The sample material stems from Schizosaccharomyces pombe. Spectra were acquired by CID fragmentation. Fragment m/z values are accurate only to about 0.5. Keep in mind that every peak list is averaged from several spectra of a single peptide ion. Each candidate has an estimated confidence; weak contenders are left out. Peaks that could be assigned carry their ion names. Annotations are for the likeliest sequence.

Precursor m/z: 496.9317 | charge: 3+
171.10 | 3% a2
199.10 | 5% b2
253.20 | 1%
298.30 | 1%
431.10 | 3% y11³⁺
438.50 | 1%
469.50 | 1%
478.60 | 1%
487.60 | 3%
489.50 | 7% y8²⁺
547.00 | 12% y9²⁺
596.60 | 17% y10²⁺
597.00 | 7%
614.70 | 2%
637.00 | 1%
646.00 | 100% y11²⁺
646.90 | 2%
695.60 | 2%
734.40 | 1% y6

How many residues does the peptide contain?
Number of residues: 13.

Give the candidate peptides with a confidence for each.
VVVVDSRPEFEGR (confidence 0.99)

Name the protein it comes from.
Translation initiation factor eIF2B subunit delta (tif224, Q09924), residues 296 to 308.

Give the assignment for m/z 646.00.
Identity of m/z 646.00: y11²⁺ - the last 11 residues (VVDSRPEFEGR), charge 2+.